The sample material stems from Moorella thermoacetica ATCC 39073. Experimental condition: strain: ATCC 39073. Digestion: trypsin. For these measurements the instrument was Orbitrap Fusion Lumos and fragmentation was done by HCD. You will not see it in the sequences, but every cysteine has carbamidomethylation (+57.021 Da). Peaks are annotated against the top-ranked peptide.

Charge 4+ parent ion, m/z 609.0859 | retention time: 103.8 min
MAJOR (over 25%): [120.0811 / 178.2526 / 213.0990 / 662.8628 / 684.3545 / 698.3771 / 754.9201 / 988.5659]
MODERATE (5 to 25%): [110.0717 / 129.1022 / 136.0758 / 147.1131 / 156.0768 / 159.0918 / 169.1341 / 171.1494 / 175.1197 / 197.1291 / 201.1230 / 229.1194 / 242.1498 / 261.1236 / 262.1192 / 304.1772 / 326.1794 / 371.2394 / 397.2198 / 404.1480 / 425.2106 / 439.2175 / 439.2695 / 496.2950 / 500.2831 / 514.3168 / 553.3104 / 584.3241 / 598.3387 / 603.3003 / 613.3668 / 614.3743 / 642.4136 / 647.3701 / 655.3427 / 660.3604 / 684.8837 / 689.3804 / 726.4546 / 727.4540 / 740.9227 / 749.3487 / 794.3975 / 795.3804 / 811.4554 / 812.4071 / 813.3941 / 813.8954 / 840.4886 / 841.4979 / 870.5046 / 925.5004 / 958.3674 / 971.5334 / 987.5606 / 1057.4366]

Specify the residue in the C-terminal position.
H, that is, histidine.

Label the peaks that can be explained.
| m/z | ion |
|---|---|
| 110.0717 | imm. H |
| 120.0811 | imm. F |
| 156.0768 | y1 |
| 169.1341 | int PV-CO |
| 197.1291 | int PV |
| 201.1230 | int VE-CO |
| 213.0990 | y2 |
| 229.1194 | int VE |
| 242.1498 | int LQ |
| 304.1772 | b2 |
| 326.1794 | y3 |
| 439.2695 | y4 |
| 496.2950 | b4-H2O |
| 514.3168 | b4 |
| 553.3104 | y5 |
| 598.3387 | b10++ |
| 642.4136 | b5 |
| 662.8628 | b11++ |
| 684.3545 | y6 |
| 689.3804 | b12-H2O++ |
| 698.3771 | b12++ |
| 754.9201 | b13++ |
| 795.3804 | y7-NH3 |
| 811.4554 | b14++ |
| 812.4071 | y7 |
| 870.5046 | b7 |
| 925.5004 | y8 |

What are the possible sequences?
1. RFPIKPMPVEEAILQMNLLGH [confident]